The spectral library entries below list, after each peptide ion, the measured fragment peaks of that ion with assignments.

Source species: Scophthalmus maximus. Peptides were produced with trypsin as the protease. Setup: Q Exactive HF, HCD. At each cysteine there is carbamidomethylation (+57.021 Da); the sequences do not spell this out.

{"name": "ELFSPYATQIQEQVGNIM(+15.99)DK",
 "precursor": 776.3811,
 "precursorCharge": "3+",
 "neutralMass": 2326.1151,
 "peak_mz": [110.072,120.081,129.066,129.102,130.086,136.076,147.113,157.061,159.092,175.119,194.372,197.129,200.140,201.123,204.134,207.113,215.139,225.123,225.959,228.135,230.114,235.109,240.098,242.150,243.133,249.124,258.108,262.140,272.176,288.133,298.117,316.129,317.219,332.163,343.198,372.192,409.174,456.281,459.225,477.235,543.317,544.320,546.290,561.266,617.320,617.810,618.310,629.325,630.320,636.302,664.314,674.351,690.387,692.381,693.323,694.316,711.846,728.383,733.437,759.448,760.444,761.382,766.863,768.395,770.388,792.391,808.393,827.432,828.438,839.442,860.378,873.429,890.450,898.540,903.432,908.443,920.443,925.956,926.458,941.521,943.507,974.463,985.501,1008.438,1019.483,1031.498,1037.496,1049.510,1054.602,1071.547,1072.548,1073.529,1108.573,1113.534,1150.580,1160.547,1177.553,1234.599,1235.601,1290.641],
 "int": [27.4,100.0,8.9,42.2,9.4,49.8,27.0,12.4,20.6,41.6,9.6,21.8,8.9,14.9,21.2,8.9,45.9,12.9,9.9,14.4,18.6,12.8,11.6,15.3,30.4,8.8,13.7,10.8,11.0,11.1,10.5,12.4,13.0,8.8,21.9,10.8,18.3,17.5,9.1,12.1,10.9,16.5,15.4,15.9,21.4,9.8,32.0,28.0,11.0,17.3,9.6,11.7,14.1,9.7,90.0,27.8,12.9,17.4,43.7,12.0,35.4,10.3,42.1,18.4,10.3,53.7,12.8,10.0,18.4,12.5,10.5,9.0,9.2,11.6,18.7,9.2,26.4,15.9,22.1,45.7,15.7,10.2,12.5,9.4,15.3,15.8,15.5,28.9,18.7,9.0,25.6,10.7,15.3,12.0,17.6,14.7,28.7,9.1,21.3,10.4],
 "assignment": ["","imm F","","y1-H2O","y1-NH3","imm Y","y1","","","","","","","","","","a2","b2-H2O","","","","","","","b2","","","y2","","","","","","int FSP","int TQI","b3-H2O","y3","","b4-H2O","b4","","","","int PYATQ","","","","y6-CH4SO","","y5","","int PYATQI","","","y6","","","","","","","","","","","y7","b7","","","","","","","","y8-NH3","","y8","y16(2+)","y16(2+) 13C","","","","y9-CH4SO","","b9-H2O","","b9","","","","","","","","b10","","y10","","","y11"]}
Chance of being right: 0.99

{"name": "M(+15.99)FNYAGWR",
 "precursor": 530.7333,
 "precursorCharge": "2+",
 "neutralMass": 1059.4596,
 "peak_mz": [110.071,120.081,125.071,129.102,130.086,136.076,143.118,147.113,157.133,158.093,159.092,167.081,173.128,175.119,185.092,185.127,195.076,201.123,203.118,209.103,213.087,215.139,225.197,235.119,250.120,253.192,265.082,267.116,282.108,282.145,295.111,300.120,303.204,361.184,367.195,370.172,375.235,387.198,395.194,395.708,409.154,413.203,417.214,418.219,428.236,432.243,437.897,438.232,445.209,452.730,460.236,462.214,470.250,471.251,473.246,484.217,486.268,488.246,489.257,490.242,498.736,501.241,504.280,513.243,521.738,522.231,560.272,561.286,599.352,617.362,648.309,652.320,669.301,674.375,694.320,694.818,749.344,758.408,761.394,766.362,772.377,776.356,780.422,791.374,821.415,822.411,830.419,848.426,859.427,876.458,877.442,904.452,905.434,913.436,923.417,930.469,947.499,948.478,975.487,976.473],
 "int": [13.0,23.4,3.5,17.9,9.2,16.4,3.2,17.2,21.5,3.9,6.5,6.6,24.6,38.1,43.3,13.3,8.2,7.3,8.1,3.5,20.1,6.0,3.1,6.4,3.1,4.2,3.3,24.4,39.1,5.4,7.9,26.2,4.9,5.4,3.4,7.1,10.6,27.1,11.1,3.1,5.1,4.8,8.0,14.0,4.9,5.9,3.1,3.4,3.9,13.2,12.5,8.1,3.7,4.0,9.7,4.7,4.4,4.2,13.3,3.2,11.1,33.3,27.5,4.0,6.5,4.0,4.1,8.2,4.3,8.1,100.0,21.3,4.8,13.2,4.9,6.3,4.0,3.5,38.9,33.7,3.0,3.1,6.7,3.8,3.0,4.9,5.3,53.2,5.9,3.8,40.6,3.1,3.8,9.6,14.4,3.5,3.3,57.1,5.0,10.9],
 "assignment": ["","imm F","","","","imm Y","","","","y1-NH3","imm W","","","y1","","","","","","","","","","","","","","a2","","","b2","","","","","","","","","","b3","","","y3","","","","","","","","","","","","","","","y4","","parent-CH4SO(2+)","","","","","","","","","","","y5","","","","","","","","y6","","","","","","","","","","","","","","y7","","","","","",""]}
Chance of being right: 0.90

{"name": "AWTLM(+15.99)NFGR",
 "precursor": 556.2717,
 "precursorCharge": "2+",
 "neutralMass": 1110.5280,
 "peak_mz": [110.071,113.071,120.081,129.102,130.065,130.086,132.081,136.076,141.103,143.118,147.112,155.081,158.092,159.092,169.061,169.098,169.134,171.113,175.119,182.081,186.087,187.087,187.144,197.129,199.181,201.124,213.103,215.139,216.099,230.130,232.141,233.166,242.114,242.150,257.124,258.124,260.196,272.173,283.141,285.157,311.133,311.174,327.202,328.162,341.159,356.192,359.172,359.262,377.190,379.206,382.214,386.710,410.204,418.705,427.225,427.715,472.349,482.234,482.734,493.251,503.235,511.748,520.755,529.310,543.386,547.263,566.292,576.289,583.328,614.424,618.356,640.287,640.417,652.841,665.363,682.385,685.462,689.373,742.400,746.392,753.370,756.503,770.487,790.235,790.421,831.468,836.414,837.402,854.418,854.632,857.447,866.408,870.542,898.445,900.472,924.551,941.578,944.553,952.547,964.466],
 "int": [5.1,2.7,11.2,9.1,35.4,4.2,25.7,16.6,3.1,84.0,10.0,5.9,4.8,16.6,3.0,5.3,5.5,61.2,7.6,4.1,15.5,48.6,13.4,8.3,5.0,4.2,2.8,6.9,2.6,47.8,9.2,2.6,8.6,12.8,11.5,51.3,7.6,3.5,9.2,3.6,7.4,4.6,3.2,5.1,8.1,6.9,12.1,6.2,5.4,6.3,2.7,3.2,5.3,9.8,6.8,3.6,4.5,2.9,6.4,20.3,4.2,4.9,3.6,4.1,10.0,6.5,4.7,18.9,3.7,29.1,5.7,44.1,2.8,3.4,4.8,4.3,43.3,22.3,3.5,2.9,39.0,27.4,3.0,3.0,70.5,5.1,4.0,3.1,100.0,2.7,3.2,3.0,28.6,4.4,7.2,9.4,55.5,4.0,3.4,8.9],
 "assignment": ["","","imm F","","","","","","","","","","y1-NH3","imm W","","","","","y1","","","","","","","","","","","a2","y2","","","","","b2","","","","","","","","","b3-H2O","","b3","","y6(2+)","y3","","","","y7-H2O(2+)","","y7(2+)","","","","y4","","y8-H2O(2+)","y8(2+)","","","parent-H2O(2+)","","y5-CH4SO","","","","y5","","","","","","y6-CH4SO","","","y6","","","","y7-CH4SO","","y7-H2O","y7-NH3","y7","","","","","","","","","","",""]}
Chance of being right: 0.99

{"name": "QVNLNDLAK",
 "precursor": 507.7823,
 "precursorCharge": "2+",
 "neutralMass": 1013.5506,
 "peak_mz": [110.071,120.081,127.087,129.066,129.102,130.086,136.076,141.102,143.118,147.113,155.119,157.097,158.093,159.092,159.113,170.060,175.119,182.129,183.113,185.092,185.129,197.129,199.181,200.139,207.114,210.124,211.109,213.088,218.150,223.156,228.134,230.078,235.110,239.115,249.160,251.151,253.093,277.156,292.139,310.151,322.188,325.150,326.158,331.235,343.160,347.176,383.724,415.215,423.190,446.261,451.232,457.203,464.257,472.291,473.222,490.264,490.756,498.778,502.298,517.272,537.747,543.282,560.304,564.313,570.290,571.276,579.267,584.256,588.269,614.785,623.789,628.235,629.397,666.319,673.388,683.380,693.350,696.326,702.379,705.319,722.369,762.423,763.424,770.408,772.422,779.403,787.432,798.399,803.434,822.399,827.408,829.432,830.454,846.335,848.407,850.444,876.505,886.511,937.428,959.409],
 "int": [75.0,21.6,4.8,5.4,36.0,22.4,100.0,4.6,11.0,39.8,9.4,4.6,5.3,14.6,5.7,11.4,34.7,19.4,75.0,6.0,6.5,5.6,6.5,61.4,7.8,13.0,14.2,5.1,28.7,15.8,19.3,5.4,7.6,10.8,56.5,6.4,9.7,5.7,4.9,5.0,30.9,36.0,5.7,13.9,5.4,6.3,5.1,5.7,4.8,12.3,15.9,7.2,9.3,6.8,7.4,6.5,8.4,90.4,4.6,4.6,75.0,6.8,45.2,13.3,6.7,4.5,9.1,9.6,38.8,7.3,42.2,4.7,5.9,26.5,22.4,7.3,17.0,11.3,4.8,39.4,4.7,8.1,19.6,16.6,6.2,14.9,74.1,12.2,13.1,34.9,4.7,12.5,4.7,6.5,4.8,9.8,12.2,7.1,73.4,6.0],
 "assignment": ["","","","","y1-H2O","y1-NH3","","","","y1","","","","","","","","","","","","","","a2","","b2-H2O","b2-NH3","","y2","","b2","","","","","","","","","","","b3-NH3","","y3","int LND","","","","","y4","","int NLND","","","","","","parent-H2O(2+)","","","","y5-NH3","y5","","","","","","","","","","","b6-H2O","y6","","","","","","","","","y7-NH3","","b7-H2O","y7","","","","","","","","","b8-H2O","","","",""]}
Chance of being right: 0.99